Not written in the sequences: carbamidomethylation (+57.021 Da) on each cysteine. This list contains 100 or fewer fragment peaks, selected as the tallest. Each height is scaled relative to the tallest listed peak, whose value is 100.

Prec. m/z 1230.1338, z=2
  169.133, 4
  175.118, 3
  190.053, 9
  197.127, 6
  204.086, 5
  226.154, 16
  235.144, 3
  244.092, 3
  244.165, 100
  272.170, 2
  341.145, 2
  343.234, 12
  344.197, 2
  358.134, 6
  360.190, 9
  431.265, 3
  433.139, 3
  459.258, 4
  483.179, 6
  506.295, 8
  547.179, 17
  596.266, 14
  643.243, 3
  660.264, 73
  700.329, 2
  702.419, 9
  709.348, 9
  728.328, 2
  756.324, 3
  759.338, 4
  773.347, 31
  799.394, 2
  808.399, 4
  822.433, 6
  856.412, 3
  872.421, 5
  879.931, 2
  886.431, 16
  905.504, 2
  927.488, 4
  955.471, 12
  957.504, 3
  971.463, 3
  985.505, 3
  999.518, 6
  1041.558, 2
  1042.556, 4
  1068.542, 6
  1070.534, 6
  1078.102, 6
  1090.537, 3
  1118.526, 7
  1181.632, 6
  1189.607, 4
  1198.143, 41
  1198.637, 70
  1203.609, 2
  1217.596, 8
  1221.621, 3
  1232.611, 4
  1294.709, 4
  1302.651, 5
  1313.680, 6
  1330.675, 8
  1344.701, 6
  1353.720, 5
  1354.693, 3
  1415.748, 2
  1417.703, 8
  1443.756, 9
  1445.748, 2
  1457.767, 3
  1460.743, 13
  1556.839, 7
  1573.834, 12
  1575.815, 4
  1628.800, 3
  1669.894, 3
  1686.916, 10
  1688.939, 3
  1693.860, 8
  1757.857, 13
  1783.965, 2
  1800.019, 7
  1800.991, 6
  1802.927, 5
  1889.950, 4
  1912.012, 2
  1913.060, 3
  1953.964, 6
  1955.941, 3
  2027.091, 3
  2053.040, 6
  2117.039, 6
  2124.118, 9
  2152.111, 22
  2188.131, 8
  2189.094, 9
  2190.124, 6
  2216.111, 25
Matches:
- [+42.0106]-M[+15.9949]DQNLLLLFDRPNEPVYVPK (confidence 0.99)
Modified residues: acetylation on the N-terminus and oxidation on M1; Calculated monoisotopic mass: 2458.2566 Da; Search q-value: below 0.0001; From protein: Tyrosinase copper-binding domain-containing protein (100116823, A0A7M6UVN2); Protein positions: 1-20; Observed mass: 2458.253 Da; Order taken from the database: P12-N13, P15-V16, P19-K20
Fragment annotation: 169.13 (PV-CO internal), 190.05 (b1), 197.13 (PV internal), 226.15 (y2-H2O), 244.09 (DQ internal), 244.17 (y2), 341.15 (PNE internal), 343.23 (y3), 358.13 (DQN internal), 360.19 (PVY internal), 433.14 (b3), 459.26 (PVYV internal), 483.18 (b4-CH4SO), 506.30 (y4), 547.18 (b4), 596.27 (b5-CH4SO), 643.24 (b5-NH3), 660.26 (b5), 700.33 (PNEPVY internal), 702.42 (y6), 709.35 (b11²⁺), 756.32 (b6-NH3), 773.35 (b6), 822.43 (b7-CH4SO), 886.43 (b7), 927.49 (y8-H2O), 999.52 (b8), 1042.56 (y9), 1078.10 (y18²⁺), 1181.63 (y10-NH3), 1198.64 (y10), 1221.62 (parent-NH3²⁺), 1313.68 (y11), 1353.72 (b11-CH4SO), 1417.70 (b11), 1460.74 (y12), 1573.83 (y13), 1628.80 (b13), 1669.89 (y14-NH3), 1686.92 (y14), 1757.86 (b14), 1800.02 (y15), 1913.06 (y16), 1953.96 (b16), 2053.04 (b17-CH4SO), 2117.04 (b17), 2152.11 (b18-CH4SO), 2216.11 (b18)

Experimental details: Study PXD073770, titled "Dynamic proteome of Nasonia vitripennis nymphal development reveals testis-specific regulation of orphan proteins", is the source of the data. Sample source (organism): Nasonia vitripennis. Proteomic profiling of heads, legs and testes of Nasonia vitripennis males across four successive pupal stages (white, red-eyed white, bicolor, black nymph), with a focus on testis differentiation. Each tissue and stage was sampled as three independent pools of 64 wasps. For digestion, trypsin was used. The instrument used was Q Exactive HF.